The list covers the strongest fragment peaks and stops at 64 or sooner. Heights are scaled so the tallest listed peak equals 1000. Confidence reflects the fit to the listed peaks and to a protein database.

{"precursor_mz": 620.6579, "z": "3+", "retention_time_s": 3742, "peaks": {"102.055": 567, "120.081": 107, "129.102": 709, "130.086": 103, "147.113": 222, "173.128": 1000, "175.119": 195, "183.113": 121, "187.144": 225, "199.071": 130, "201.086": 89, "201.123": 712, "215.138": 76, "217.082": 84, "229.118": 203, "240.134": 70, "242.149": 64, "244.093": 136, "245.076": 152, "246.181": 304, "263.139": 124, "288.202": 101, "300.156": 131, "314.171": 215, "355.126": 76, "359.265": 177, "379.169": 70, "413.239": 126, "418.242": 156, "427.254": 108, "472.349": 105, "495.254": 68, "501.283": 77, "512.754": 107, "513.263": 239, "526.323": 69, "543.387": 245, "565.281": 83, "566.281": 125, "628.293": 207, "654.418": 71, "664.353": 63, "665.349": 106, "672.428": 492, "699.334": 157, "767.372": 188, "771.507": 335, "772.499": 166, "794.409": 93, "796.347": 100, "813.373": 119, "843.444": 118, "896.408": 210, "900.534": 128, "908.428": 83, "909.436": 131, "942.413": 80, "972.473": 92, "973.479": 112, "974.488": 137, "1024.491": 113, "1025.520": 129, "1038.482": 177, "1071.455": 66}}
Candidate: ESSKVDANEEVEALIVK - secure
Molecular formula: C79H134N20O31
Calculated mass: 1858.9524 Da
Intensity explained: 43%
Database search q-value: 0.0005
Source protein: Multidrug resistance-associated protein 1 (ABCC1, P33527)
Protein positions: 287-303
Taxon: Homo sapiens
Order not fixed by the main ion series: E1-S2, S3-V5, D6-E9, E10-V11
Matched peaks:
* 147.113 = y1 +K
* 246.181 = y2 +V
* 359.265 = y3 +I
* 472.349 = y4 +L
* 543.387 = y5 +A
* 672.428 = y6 +E
* 900.534 = y8 +EV
* 665.349 = y12^2
* 217.082 = b2 +ES
* 129.102 = y1-H2O
* 130.086 = y1-NH3
* 654.418 = y6-H2O
* 199.071 = b2-H2O
* 513.263 = b5-H2O
* 628.293 = b6-H2O
* 699.334 = b7-H2O
* 813.373 = b8-H2O
* 942.413 = b9-H2O
* 1071.455 = b10-H2O
* 102.055 = a1
* 300.156 = int. VEA
* 314.171 = int. EAL
* 413.239 = int. VEAL
* 427.254 = int. EALI

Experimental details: Sample organism: Homo sapiens. Sample details: strain: VCaP; material: prostate cancer cell line. Protease: trypsin. The fragmentation method was HCD, and the measurements were made on Q Exactive Plus.